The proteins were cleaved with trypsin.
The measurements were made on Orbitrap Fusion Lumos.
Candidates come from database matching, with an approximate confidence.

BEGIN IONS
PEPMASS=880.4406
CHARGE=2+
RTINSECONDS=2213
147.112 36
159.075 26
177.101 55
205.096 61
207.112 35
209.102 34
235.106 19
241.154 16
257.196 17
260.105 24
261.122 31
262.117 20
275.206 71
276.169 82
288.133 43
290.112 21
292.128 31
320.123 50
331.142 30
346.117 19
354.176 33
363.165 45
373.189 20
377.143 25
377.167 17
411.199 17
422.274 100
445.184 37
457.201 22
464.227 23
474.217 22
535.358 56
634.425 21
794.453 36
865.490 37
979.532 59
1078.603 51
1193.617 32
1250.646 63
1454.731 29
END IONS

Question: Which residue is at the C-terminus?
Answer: Residue: lysine (K).

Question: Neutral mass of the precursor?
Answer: 1758.867 Da [(m/z − 1.00728) × 2].

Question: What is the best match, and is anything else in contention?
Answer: ASFGFGDVNAC[+57.0215]VIFKK (prob. 99%)

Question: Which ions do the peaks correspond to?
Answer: 422.274 (y3), 276.169 (internal-FK), 275.206 (y2), 1250.646 (y11), 205.096 (internal-FG), 979.532 (y8), 535.358 (y4), 177.101 (internal-FG-CO), 1078.603 (y9), 320.123 (internal-FGD), 363.165 (b4), 288.133 (b3-H2O), 445.184 (internal-VNAC[+57.0215]), 865.490 (y7), 147.112 (y1), 794.453 (y6), 207.112 (internal-SF-CO), 1193.617 (y10), 292.128 (internal-SFG), 331.142 (internal-AC[+57.0215]V), 1454.731 (y13), 159.075 (b2), 377.143 (internal-GFGD), 260.105 (internal-C[+57.0215]V), 634.425 (y5), 262.117 (internal-GFG), 373.189 (internal-C[+57.0215]VI), 235.106 (internal-SF), 346.117 (internal-NAC[+57.0215]), 257.196 (y2-H2O)

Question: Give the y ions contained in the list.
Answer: y1, y2, y3, y4, y5, y6, y7, y8, y9, y10, y11 and y13.